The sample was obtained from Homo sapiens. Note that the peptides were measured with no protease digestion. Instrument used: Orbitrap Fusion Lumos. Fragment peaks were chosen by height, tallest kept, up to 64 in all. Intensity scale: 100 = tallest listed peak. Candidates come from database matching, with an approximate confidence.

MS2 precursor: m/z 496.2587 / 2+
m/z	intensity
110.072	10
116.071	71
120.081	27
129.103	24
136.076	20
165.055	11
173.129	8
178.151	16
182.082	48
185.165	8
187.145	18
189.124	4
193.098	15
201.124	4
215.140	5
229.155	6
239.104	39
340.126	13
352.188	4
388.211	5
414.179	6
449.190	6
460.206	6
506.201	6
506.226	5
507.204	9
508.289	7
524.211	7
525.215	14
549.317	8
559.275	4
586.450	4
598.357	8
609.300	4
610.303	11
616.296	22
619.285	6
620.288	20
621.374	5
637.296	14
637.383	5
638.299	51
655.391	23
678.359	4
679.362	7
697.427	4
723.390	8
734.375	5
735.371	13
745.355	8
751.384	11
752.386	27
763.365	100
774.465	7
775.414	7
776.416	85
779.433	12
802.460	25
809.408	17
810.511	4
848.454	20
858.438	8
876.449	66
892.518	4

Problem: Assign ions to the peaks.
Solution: 116.071 [y1], 120.081 [Imm-F], 229.155 [y2], 460.206 [b4], 559.275 [b5], 616.296 [b6], 734.375 [y7], 735.371 [a7], 745.355 [b7-H2O], 763.365 [b7], 848.454 [a8], 858.438 [b8-H2O], 876.449 [b8]

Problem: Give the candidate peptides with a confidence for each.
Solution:
1. KESDVGFIP - 0.99

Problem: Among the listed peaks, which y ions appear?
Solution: y1, y2 and y7.

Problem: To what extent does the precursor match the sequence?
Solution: Since the calculated m/z is 496.2584, the error works out to +0.6 ppm.